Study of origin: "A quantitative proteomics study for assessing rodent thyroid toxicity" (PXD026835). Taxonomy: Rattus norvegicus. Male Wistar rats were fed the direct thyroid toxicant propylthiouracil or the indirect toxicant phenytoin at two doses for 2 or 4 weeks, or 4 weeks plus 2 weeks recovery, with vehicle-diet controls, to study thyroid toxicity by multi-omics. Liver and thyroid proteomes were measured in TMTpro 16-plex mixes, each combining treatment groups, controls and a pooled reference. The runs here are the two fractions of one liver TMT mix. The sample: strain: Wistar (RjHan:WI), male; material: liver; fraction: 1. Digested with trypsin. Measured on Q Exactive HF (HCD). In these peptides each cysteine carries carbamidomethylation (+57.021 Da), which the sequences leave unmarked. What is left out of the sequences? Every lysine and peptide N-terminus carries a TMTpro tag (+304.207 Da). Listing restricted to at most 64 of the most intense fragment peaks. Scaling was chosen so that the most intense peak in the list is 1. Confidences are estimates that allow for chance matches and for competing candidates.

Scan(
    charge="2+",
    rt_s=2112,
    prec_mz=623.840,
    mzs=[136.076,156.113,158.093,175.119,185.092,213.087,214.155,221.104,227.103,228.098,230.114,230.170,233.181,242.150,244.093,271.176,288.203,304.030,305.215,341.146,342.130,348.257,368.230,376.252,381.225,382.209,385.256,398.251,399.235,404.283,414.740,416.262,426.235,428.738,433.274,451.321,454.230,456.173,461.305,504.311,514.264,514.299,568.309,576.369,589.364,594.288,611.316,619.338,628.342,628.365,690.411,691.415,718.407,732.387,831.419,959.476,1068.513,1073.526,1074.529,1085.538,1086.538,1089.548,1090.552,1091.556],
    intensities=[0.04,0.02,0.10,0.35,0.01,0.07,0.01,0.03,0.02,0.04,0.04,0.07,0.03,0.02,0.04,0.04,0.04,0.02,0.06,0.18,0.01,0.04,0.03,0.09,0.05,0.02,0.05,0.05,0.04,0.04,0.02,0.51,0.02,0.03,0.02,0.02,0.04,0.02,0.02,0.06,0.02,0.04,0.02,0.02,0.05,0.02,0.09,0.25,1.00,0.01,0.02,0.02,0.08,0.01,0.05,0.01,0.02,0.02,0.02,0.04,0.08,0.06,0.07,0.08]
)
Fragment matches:
| m/z | ion |
|---|---|
| 175.119 | y1 +R |
| 288.203 | y2 +L |
| 416.262 | y3 +Q |
| 628.342 | y5 +PD |
| 376.252 | b1 +A |
| 504.311 | b2 +Q |
| 619.338 | b3 +D |
| 831.419 | b5 +PD |
| 959.476 | b6 +Q |
| 158.093 | y1-NH3 |
| 271.176 | y2-NH3 |
| 398.251 | y3-H2O |
| 399.235 | y3-NH3 |
| 514.264 | y4-NH3 |
| 611.316 | y5-NH3 |
| 348.257 | a1 |
| 185.092 | int. DP-CO |
| 213.087 | int. DP |
| 214.155 | int. QL-CO |
| 242.150 | int. QL |
| 244.093 | int. QD |
| 341.146 | int. QDP |
| 454.230 | int. PDQL |
| 456.173 | int. QDPD |
| 305.215 | intact tag |
Peptide: AQDPDQLR
Est. probability: 0.99
Mods: only the fixed ones | Explained intensity: 70% | Cleavages seen: 6 of 7 | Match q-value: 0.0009